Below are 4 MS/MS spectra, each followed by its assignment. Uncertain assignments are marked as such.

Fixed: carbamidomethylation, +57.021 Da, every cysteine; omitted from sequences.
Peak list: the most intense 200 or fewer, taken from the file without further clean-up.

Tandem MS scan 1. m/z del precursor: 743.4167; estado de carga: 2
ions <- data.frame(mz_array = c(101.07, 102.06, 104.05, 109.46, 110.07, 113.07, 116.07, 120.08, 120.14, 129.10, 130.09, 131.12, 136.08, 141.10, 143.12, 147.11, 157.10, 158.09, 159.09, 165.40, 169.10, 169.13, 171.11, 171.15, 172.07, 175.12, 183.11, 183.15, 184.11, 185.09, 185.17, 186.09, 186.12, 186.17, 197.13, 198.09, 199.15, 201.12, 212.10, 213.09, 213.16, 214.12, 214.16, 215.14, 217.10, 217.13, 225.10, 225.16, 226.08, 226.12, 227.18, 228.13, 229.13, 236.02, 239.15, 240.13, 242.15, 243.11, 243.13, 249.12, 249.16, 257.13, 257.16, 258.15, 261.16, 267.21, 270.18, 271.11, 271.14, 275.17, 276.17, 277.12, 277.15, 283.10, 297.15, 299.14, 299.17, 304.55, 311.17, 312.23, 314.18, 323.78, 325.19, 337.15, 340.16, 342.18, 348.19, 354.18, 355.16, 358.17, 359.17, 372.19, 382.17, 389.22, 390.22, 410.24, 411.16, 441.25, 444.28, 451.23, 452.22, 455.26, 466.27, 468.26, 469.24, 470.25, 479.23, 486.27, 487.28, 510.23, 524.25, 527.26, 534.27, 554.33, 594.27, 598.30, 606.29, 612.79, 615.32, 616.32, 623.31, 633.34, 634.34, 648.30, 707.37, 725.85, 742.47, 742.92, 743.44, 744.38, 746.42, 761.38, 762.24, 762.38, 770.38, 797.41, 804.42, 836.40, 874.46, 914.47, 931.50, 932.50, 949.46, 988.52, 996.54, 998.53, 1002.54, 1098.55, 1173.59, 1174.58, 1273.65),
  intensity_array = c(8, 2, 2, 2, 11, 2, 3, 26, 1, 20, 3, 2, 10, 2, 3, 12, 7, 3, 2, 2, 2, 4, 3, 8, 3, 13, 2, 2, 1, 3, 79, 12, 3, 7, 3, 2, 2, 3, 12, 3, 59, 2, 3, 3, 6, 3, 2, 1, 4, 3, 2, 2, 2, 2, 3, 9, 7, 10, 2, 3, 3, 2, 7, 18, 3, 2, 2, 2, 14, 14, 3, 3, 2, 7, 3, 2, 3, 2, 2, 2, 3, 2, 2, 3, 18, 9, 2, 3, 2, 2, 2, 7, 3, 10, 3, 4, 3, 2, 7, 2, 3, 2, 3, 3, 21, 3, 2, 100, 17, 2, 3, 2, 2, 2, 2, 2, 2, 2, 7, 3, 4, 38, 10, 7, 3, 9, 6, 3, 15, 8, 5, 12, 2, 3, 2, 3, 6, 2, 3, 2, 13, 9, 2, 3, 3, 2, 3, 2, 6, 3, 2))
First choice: LVVGNAGQIFPNQK picked at isotope +1 - firm
Share of listed intensity explained: 62%; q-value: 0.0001; Species: Neurospora crassa; Order not fixed by the main ion series: L1-V2, G4-N5, G7-Q8
Assignments:
imm(Q) 101.07
imm(F) 120.08
y1-H2O 129.10
y1-NH3 130.09
y1 147.11
int. VG 157.10
int. NA-CO 158.09
int. VV-CO 171.15
int. GN 172.07
a2 185.17
int. NA 186.09
a2 isotope 186.17
int. VV 199.15
int. PN 212.10
b2 213.16
b2 isotope 214.16
int. QI 242.15
int. NQ 243.11
int. AGQ 257.13
y2-H2O 257.16
y2-NH3 258.15
int. IF 261.16
int. VGN 271.14
y2 275.17
int. GQI 299.17
b3 312.23
int. PNQ 340.16
int. VGNA 342.18
int. FPN 359.17
y3-NH3 372.19
y3 389.22
y3 isotope 390.22
b5-NH3 466.27
y4-H2O 468.26
y4-NH3 469.24
y4-NH3 isotope 470.25
y4 486.27
b6 554.33
y5 633.34
y5 isotope 634.34
y6 746.42
y8-NH3 914.47
y8 931.50
y9 1002.54
y11 1173.59

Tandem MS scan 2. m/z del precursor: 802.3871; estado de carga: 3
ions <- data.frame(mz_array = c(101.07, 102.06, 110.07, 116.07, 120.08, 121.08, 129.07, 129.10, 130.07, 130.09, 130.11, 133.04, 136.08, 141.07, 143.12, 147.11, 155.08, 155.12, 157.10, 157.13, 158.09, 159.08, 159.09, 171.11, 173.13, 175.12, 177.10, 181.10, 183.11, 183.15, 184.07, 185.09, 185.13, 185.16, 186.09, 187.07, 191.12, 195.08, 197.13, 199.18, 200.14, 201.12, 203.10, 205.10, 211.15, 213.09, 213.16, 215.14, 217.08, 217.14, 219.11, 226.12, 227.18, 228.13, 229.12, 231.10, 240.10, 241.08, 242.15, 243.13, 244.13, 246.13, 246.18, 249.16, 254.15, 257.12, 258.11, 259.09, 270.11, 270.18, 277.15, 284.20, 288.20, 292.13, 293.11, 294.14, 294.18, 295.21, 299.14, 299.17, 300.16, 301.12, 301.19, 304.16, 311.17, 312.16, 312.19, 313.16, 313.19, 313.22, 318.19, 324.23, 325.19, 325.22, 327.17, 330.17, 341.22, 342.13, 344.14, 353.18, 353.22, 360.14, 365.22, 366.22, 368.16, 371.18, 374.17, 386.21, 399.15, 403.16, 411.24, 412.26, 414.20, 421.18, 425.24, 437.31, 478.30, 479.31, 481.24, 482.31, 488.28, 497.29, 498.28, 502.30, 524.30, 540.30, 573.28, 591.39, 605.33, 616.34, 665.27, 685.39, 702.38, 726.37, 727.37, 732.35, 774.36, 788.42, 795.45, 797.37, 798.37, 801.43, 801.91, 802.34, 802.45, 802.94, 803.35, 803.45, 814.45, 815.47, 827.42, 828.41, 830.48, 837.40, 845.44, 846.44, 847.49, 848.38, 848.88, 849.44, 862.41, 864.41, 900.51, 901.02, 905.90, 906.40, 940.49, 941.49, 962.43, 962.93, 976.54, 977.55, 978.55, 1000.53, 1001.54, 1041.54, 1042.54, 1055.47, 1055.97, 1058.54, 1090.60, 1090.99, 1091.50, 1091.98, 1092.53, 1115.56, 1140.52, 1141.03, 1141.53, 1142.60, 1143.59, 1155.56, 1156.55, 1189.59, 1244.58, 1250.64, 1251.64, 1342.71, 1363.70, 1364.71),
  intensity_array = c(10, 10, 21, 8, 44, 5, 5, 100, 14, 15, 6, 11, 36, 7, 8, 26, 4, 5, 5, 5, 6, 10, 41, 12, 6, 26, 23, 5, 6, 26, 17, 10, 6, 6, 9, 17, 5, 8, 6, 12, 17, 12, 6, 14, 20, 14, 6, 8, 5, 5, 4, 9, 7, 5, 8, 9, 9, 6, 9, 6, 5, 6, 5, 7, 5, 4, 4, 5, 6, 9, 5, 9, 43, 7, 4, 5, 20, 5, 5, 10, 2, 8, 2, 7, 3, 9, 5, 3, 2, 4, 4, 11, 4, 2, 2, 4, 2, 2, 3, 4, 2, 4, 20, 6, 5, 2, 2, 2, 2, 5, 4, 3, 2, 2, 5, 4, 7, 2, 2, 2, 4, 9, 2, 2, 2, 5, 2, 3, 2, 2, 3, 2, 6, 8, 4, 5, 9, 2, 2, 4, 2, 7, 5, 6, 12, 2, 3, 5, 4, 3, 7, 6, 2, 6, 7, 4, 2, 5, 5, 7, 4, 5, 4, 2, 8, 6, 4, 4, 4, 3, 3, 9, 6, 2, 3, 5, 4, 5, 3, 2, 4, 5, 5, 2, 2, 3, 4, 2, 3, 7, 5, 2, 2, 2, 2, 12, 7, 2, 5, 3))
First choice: GFLDANIPSNMEDWNFAHVVK picked at isotope +1 - tentative; GFLDAN[Deamidated]IPSNMEDWNFAHVVK - speculative
The 1 Da shift has two readings: isotope or deamidation.
Assignments for the first candidate:
imm(E) 102.06
imm(H) 110.07
imm(F) 120.08
imm(F) isotope 121.08
y1-H2O 129.10
y1-NH3 130.09
y1-H2O isotope 130.11
y1 147.11
imm(W) 159.09
y3(2+) 173.13
a2 177.10
b2 205.10
y2 246.18
b3 318.19
y4 482.31
y7 814.45
b8 828.41
y14(2+) 837.40
y8 1000.53
y8 isotope 1001.54
y9 1115.56

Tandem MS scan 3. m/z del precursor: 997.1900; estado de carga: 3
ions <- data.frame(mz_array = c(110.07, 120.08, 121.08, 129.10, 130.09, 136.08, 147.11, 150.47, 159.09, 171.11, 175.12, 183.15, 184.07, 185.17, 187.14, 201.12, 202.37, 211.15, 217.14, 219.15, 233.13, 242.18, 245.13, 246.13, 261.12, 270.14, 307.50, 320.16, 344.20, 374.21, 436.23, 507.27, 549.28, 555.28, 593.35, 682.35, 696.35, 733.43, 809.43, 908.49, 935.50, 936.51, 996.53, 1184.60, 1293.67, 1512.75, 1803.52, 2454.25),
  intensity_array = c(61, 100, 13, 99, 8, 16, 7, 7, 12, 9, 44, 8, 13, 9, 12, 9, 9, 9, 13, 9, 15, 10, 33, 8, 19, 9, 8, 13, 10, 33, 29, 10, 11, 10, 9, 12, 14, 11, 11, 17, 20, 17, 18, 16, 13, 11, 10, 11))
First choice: LKGENGLNDTLHALNTLFEVLFTLCR picked at isotope +1 - tentative; LKGENGLNDTLHALN[Deamidated]TLFEVLFTLCR - speculative; LKGEN[Deamidated]GLNDTLHALNTLFEVLFTLCR - speculative
The 1 Da shift has two readings: isotope or deamidation.
Species: Neurospora crassa
Assignments for the first candidate:
imm(H) 110.07
imm(F) 120.08
imm(F) isotope 121.08
y1 175.12
b2 242.18
y4 549.28
b13(2+) 682.35
y5 696.35
y6 809.43
y7 908.49
y9 1184.60
y12 1512.75

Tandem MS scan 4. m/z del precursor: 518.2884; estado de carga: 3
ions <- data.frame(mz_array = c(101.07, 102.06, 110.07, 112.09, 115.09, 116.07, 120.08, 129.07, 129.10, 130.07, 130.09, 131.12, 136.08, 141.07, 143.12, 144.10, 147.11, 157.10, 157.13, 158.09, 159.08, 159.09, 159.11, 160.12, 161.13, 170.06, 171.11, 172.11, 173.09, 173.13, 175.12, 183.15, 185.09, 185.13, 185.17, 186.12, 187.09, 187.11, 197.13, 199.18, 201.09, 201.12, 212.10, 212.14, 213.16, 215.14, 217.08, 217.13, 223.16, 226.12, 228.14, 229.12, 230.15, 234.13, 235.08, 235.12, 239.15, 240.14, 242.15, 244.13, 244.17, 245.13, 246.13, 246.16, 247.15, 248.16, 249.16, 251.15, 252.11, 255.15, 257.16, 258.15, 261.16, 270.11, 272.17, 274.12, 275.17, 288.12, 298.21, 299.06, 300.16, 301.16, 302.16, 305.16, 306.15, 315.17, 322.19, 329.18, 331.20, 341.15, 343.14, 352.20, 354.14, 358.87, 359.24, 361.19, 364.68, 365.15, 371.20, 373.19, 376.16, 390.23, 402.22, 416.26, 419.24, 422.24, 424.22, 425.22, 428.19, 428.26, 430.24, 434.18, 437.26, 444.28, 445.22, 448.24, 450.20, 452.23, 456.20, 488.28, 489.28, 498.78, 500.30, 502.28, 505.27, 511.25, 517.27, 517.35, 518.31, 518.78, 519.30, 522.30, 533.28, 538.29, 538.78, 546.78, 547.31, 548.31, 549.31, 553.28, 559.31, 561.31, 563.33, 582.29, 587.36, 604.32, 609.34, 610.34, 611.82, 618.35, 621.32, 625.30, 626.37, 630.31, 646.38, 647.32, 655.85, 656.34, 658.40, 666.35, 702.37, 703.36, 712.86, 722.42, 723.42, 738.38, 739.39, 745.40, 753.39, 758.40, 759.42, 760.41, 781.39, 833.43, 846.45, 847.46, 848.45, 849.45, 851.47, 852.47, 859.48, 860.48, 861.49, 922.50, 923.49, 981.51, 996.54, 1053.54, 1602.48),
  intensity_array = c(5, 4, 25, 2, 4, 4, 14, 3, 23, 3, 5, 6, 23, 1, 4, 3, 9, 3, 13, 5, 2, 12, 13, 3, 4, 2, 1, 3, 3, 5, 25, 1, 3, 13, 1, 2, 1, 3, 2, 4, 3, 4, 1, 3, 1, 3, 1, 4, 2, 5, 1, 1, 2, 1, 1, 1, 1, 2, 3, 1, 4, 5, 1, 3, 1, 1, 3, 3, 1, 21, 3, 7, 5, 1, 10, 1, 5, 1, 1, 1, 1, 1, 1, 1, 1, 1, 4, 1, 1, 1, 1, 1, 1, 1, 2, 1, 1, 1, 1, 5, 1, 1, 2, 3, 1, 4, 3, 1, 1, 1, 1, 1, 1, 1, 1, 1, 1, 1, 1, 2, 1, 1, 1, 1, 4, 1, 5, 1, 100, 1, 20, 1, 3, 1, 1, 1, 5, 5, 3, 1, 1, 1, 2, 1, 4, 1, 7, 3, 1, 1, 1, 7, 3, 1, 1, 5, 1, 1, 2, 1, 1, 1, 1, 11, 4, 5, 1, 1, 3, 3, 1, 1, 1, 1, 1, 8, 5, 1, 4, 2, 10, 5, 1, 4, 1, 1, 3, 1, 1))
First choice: IQSLNHHLSSIFR picked at isotope +1 - firm
Share of listed intensity explained: 19%; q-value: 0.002; Species: Neurospora crassa; Order not fixed by the main ion series: I1-Q2, L4-N5, S10-I11
Assignments:
imm(Q) 101.07
imm(H) 110.07
imm(R-NH3) 112.09
imm(F) 120.08
y1-NH3 158.09
y1 175.12
b2 242.15
y2-NH3 305.16
int. SLN 315.17
y2 322.19
b3 329.18
y7(2+) 430.24
int. SLNH 452.23
y8(2+) 498.78
y4-NH3 505.27
y4 522.30
y9-H2O(2+) 546.78
y5 609.34
y5 isotope 610.34
y11(2+) 655.85
y6 722.42
y6 isotope 723.42
y7 859.48
y7 isotope 860.48
y7 2nd isotope 861.49
y8 996.54

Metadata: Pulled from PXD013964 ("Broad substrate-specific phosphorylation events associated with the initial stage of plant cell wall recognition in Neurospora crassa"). The sample originates from Neurospora crassa. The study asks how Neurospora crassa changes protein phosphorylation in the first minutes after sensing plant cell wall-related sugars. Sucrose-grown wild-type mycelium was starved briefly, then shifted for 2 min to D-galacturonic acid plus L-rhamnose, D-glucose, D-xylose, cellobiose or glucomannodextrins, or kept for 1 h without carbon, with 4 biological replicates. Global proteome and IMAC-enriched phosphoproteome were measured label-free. The sample: strain: FGSC 2489; genotype: wild type; medium: Vogel's salts, pre-grown on 2% sucrose; treatment: cellobiose; dose: 0.5%; time: 2 minute. Enzyme used for proteolysis: trypsin. Instrument of acquisition: Q Exactive.